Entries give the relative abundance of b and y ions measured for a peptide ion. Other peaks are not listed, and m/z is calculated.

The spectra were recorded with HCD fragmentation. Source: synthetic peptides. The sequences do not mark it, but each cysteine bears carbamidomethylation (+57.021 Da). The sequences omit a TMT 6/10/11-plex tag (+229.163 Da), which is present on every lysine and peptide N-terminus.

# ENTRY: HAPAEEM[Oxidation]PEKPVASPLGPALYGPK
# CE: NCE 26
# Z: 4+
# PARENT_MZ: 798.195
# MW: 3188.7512
# peak_mz  Relative intensity  ion
237.168  7  y2++
265.679  1  y3++
268.163  5  b3++
347.210  2  y4++
367.229  3  b1+
376.276  9  y1+
403.752  2  y5++
432.724  5  b6++
438.266  7  b2+
439.271  1  y6++
473.328  51  y2+
487.797  16  y7++
506.242  20  b7++
516.308  5  y8++
530.350  83  y3+
532.281  3  b10+++
597.655  3  b12+++
606.356  2  b4+
619.290  2  b9++
621.376  5  y10++
650.345  11  b14+++
682.696  2  b15+++
693.413  65  y4+
720.391  8  b16+++
735.399  3  b5+
739.398  19  b17+++
771.749  13  b18+++
776.113  1  y18+++
795.428  23  b19+++
797.919  100  b10++
806.497  12  y5+
833.122  8  b20+++
846.445  2  b11++
864.441  4  b6+
877.534  3  y6+
887.477  2  b21+++
895.979  15  b12++
906.484  2  b22+++
931.498  21  b13++
975.014  37  b14++
1011.477  7  b7+
1023.540  1  b15++
1031.609  4  y8+
1080.082  27  b16++
1090.148  3  y17++
1108.593  47  b17++
1192.638  11  b19++
1249.180  5  b20++
1359.222  1  b22++
$$$$

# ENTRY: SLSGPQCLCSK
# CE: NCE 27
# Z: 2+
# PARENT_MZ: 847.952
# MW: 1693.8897
# peak_mz  Relative intensity  ion
317.202  52  b1+
376.276  43  y1+
430.286  80  b2+
463.308  36  y2+
517.318  100  b3+
561.286  22  y7++
574.340  57  b4+
623.338  53  y3+
633.313  8  y9++
689.855  7  y10++
736.422  23  y4+
799.451  27  b6+
896.453  33  y5+
959.482  16  b7+
1072.566  26  b8+
1121.564  33  y7+
1178.586  65  y8+
1232.596  14  b9+
1265.618  65  y9+
1319.629  9  b10+
$$$$

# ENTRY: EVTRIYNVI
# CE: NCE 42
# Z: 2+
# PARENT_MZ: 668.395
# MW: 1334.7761
# peak_mz  Relative intensity  ion
132.102  16  y1+
231.170  27  y2+
358.219  96  b4++
359.213  89  b1+
414.761  9  b5++
458.281  100  b2+
496.292  29  b6++
553.314  87  b7++
559.329  56  b3+
602.848  16  b8++
715.430  9  b4+
777.462  9  y6+
878.509  20  y7+
977.578  40  y8+
1105.620  18  b7+
$$$$

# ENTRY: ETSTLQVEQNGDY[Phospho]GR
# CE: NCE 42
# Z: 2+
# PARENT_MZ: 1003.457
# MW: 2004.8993
# peak_mz  Relative intensity  ion
175.119  44  y1+
232.140  15  y2+
359.213  75  b1+
460.260  36  b2+
475.170  100  y3+
547.292  39  b3+
590.197  8  y4+
647.219  23  y5+
648.340  69  b4+
761.261  9  y6+
761.424  39  b5+
889.483  57  b6+
988.551  13  b7+
1018.363  3  y8+
1358.574  2  y11+
1459.621  2  y12+
1531.744  2  b12+
$$$$

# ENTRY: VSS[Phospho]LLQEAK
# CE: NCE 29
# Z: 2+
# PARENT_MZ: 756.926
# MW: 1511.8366
# peak_mz  Relative intensity  ion
329.239  88  b1+
376.276  69  y1+
416.271  46  b2+
447.313  100  y2+
576.355  59  y3+
704.414  72  y4+
809.437  39  b5+
817.498  57  y5+
930.582  60  y6+
937.496  22  b6+
1066.538  27  b7+
1097.581  8  y7+
1137.575  17  b8+
1184.613  10  y8+
$$$$

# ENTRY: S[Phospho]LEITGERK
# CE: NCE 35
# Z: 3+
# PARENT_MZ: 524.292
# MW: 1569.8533
# peak_mz  Relative intensity  ion
266.692  41  y2++
359.724  16  y4++
376.276  60  y1+
397.169  27  b1+
410.248  31  y5++
466.790  100  y6++
531.311  23  y7++
587.853  67  y8++
598.300  8  b8++
639.295  49  b3+
752.379  16  b4+
$$$$

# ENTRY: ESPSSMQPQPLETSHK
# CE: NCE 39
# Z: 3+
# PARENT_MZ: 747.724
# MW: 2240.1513
# peak_mz  Relative intensity  ion
257.171  13  y2++
300.687  8  y3++
351.211  9  y4++
359.213  18  b1+
376.276  65  y1+
415.732  10  y5++
446.245  35  b2+
472.274  8  y6++
513.335  45  y2+
520.801  49  y7++
543.298  2  b3+
600.367  36  y3+
630.330  23  b4+
633.356  6  y9++
701.414  43  y4+
717.362  100  b5+
830.457  27  y5+
848.402  58  b6+
943.541  13  y6+
976.461  78  b7+
1040.594  74  y7+
1073.513  2  b8+
1201.572  11  b9+
1265.705  9  y9+
$$$$

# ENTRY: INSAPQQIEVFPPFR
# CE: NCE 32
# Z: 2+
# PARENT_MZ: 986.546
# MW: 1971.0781
# peak_mz  Relative intensity  ion
175.119  14  y1+
343.254  54  b1+
419.240  7  y3+
457.297  32  b2+
516.293  64  y4+
544.329  48  b3+
615.366  96  b4+
663.361  19  y5+
679.367  3  y11++
712.419  4  b5+
762.430  22  y6+
840.478  10  b6+
891.472  15  y7+
968.536  19  b7+
1004.556  10  y8+
1081.620  12  b8+
1132.615  10  y9+
1210.663  20  b9+
1260.674  4  y10+
1309.731  22  b10+
1357.726  100  y11+
1428.763  24  y12+
1456.800  31  b11+
1515.795  17  y13+
1629.838  38  y14+
1797.974  3  b14+
$$$$

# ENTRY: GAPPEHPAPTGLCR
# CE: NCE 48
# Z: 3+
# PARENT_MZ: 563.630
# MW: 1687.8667
# peak_mz  Relative intensity  ion
175.119  17  y1+
287.192  17  b1+
335.150  3  y2+
352.181  3  y6++
358.229  100  b2+
409.722  7  b6++
455.282  15  b3+
505.255  8  y4+
606.303  11  y5+
681.377  24  b5+
703.356  17  y6+
774.393  5  y7+
871.445  11  y8+
$$$$

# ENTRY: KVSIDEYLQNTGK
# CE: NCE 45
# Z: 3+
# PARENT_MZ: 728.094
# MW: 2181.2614
# peak_mz  Relative intensity  ion
294.218  8  b1++
343.752  8  b2++
376.276  18  y1+
387.268  23  b3++
433.297  31  y2+
443.810  5  b4++
501.323  100  b5++
534.345  19  y3+
565.845  35  b6++
587.428  19  b1+
647.376  7  b7++
648.388  19  y4+
686.497  7  b2+
773.529  8  b3+
776.446  6  y5+
886.613  3  b4+
889.530  3  y6+
1001.640  25  b5+
1130.682  11  b6+
1293.745  3  b7+
$$$$

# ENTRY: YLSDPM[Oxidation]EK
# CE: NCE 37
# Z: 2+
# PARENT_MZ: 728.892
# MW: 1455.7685
# peak_mz  Relative intensity  ion
376.276  20  y1+
393.234  35  b1+
505.318  11  y2+
506.318  20  b2+
593.350  10  b3+
708.377  100  b4+
749.406  18  y4+
805.429  1  b5+
951.465  2  y6+
1064.550  2  y7+
$$$$

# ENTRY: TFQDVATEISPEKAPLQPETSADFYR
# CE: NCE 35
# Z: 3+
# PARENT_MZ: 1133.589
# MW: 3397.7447
# peak_mz  Relative intensity  ion
175.119  28  y1+
331.218  28  b1+
338.182  6  y2+
478.286  19  b2+
485.251  74  y3+
600.278  6  y4+
606.345  17  b3+
671.315  3  y5+
721.372  100  b4+
758.347  7  y6+
820.440  37  b5+
859.394  23  y7+
891.477  36  b6+
926.494  24  y14++
953.022  59  b13++
988.541  61  b14++
992.525  18  b7+
1037.067  5  b15++
1039.541  40  y16++
1083.057  27  y17++
1085.490  86  y9+
1093.609  24  b16++
1121.568  43  b8+
1139.599  12  y18++
1157.638  36  b17++
1204.121  4  y19++
1213.548  15  y10+
1234.652  28  b9+
1254.645  10  y20++
1270.686  5  b19++
1290.163  12  y21++
1321.684  28  b10+
1326.632  6  y11+
1339.697  17  y22++
1397.211  4  y23++
1423.685  83  y12+
1457.758  7  b23++
1494.722  23  y13+
1547.779  7  b12+
1612.824  6  b25++
$$$$

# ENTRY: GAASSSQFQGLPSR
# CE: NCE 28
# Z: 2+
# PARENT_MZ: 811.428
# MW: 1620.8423
# peak_mz  Relative intensity  ion
175.119  33  y1+
262.151  5  y2+
287.192  31  b1+
358.229  60  b2+
359.204  100  y3+
429.266  62  b3+
472.288  13  y4+
516.298  29  b4+
529.309  31  y5+
603.330  18  b5+
657.368  12  y6+
690.362  12  b6+
804.436  15  y7+
818.421  32  b7+
932.495  7  y8+
1019.527  11  y9+
1093.548  14  b9+
1106.559  11  y10+
1150.569  15  b10+
1193.591  17  y11+
1263.653  31  b11+
1264.628  24  y12+
1335.665  4  y13+
1447.738  2  b13+
$$$$

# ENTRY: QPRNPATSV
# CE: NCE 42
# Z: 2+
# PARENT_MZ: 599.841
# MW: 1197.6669
# peak_mz  Relative intensity  ion
118.086  10  y1+
205.118  25  y2+
306.166  4  y3+
358.229  100  b1+
363.216  41  b4++
377.203  1  y4+
411.743  16  b5++
447.261  26  b6++
455.282  4  b2+
474.256  12  y5+
497.785  17  b7++
541.301  15  b8++
588.299  2  y6+
611.383  7  b3+
725.426  6  b4+
744.400  3  y7+
841.453  38  y8+
893.515  3  b6+
994.563  2  b7+
$$$$